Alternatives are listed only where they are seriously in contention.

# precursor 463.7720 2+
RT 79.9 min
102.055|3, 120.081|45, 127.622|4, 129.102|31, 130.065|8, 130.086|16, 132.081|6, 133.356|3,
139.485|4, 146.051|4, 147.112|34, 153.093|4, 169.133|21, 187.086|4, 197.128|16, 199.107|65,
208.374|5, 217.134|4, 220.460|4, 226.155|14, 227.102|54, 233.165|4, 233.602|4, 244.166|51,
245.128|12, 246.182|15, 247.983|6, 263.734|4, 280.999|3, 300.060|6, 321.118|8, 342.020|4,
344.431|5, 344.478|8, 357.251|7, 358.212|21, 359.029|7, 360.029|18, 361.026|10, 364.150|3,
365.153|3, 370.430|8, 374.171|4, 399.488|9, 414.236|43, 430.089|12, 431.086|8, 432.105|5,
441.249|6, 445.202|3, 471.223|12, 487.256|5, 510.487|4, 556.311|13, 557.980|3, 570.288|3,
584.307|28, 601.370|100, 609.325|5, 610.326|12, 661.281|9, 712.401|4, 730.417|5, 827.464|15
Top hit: VPEPFIPK
Reliability: 99%
Mods: none
Theoretical neutral mass: 925.5273 Da
Matched intensity: 71%
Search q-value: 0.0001
Protein match: Tryptophan--tRNA ligase (trpS, P67589)
Position in protein: 174-181
Measured neutral mass: 925.529 Da
Order not fixed by the main ion series: P4-F5
Assignments:
102.055 imm(E)
120.081 imm(F)
129.102 y1-H2O
130.086 y1-NH3
147.112 y1
169.133 a2
197.128 b2
199.107 internal PE-CO
217.134 internal PF-CO
226.155 y2-H2O
227.102 internal PE
244.166 y2
245.128 internal PF
357.251 y3
358.212 internal PFI
374.171 internal EPF
414.236 y7²⁺
471.223 internal PEPF
487.256 internal EPFI
570.288 b5
584.307 internal PEPFI
601.370 y5
712.401 y6-H2O
730.417 y6
827.464 y7

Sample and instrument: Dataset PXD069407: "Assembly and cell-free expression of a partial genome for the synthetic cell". A multicistronic plasmid carrying several genes relevant to a synthetic cell, forming a partial minimal genome, was expressed in the recombinant PURE cell-free system. The sample: material: cell-free expression reaction (PURE system); time: 16 h at 37 °C; extract: tryptic digest. The protease used was trypsin. The mass spectrometer was Q Exactive.